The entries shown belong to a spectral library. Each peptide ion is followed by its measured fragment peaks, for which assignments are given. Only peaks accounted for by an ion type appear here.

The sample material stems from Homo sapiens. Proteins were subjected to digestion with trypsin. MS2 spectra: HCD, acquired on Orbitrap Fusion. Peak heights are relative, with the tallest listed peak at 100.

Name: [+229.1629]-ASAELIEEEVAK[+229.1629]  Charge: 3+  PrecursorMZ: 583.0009
1201.6135 (I=4) (b9);
1072.5688 (I=6) (b8);
943.5234 (I=13) (b7);
933.5076 (I=5) (y6);
814.4870 (I=28) (b6);
804.4603 (I=8) (y5);
701.4014 (I=100) (b5);
675.4213 (I=15) (y4);
657.4123 (I=5) (y4-18);
588.3168 (I=78) (b4);
560.3193 (I=8) (a4);
546.3795 (I=29) (y3);
459.2746 (I=8) (b3);
447.3115 (I=80) (y2);
388.2366 (I=5) (b2);
388.1349 (I=2) (int. EEE);
376.2739 (I=49) (y1);
372.1761 (I=3) (int. IEE);
370.1232 (I=4) (int. EEE-18);
301.2064 (I=5) (b1);
259.0913 (I=18) (int. EE);
243.1330 (I=8) (int. EL);
241.0810 (I=17) (int. EE-18);
231.0966 (I=8) (int. EE-28);
230.1695 (I=29) (cleaved tag);
229.1179 (I=2) (int. EV);
215.1367 (I=3) (int. EL-28);
201.1242 (I=4) (int. EV-28);
171.1126 (I=3) (int. VA)
Certainty: 99%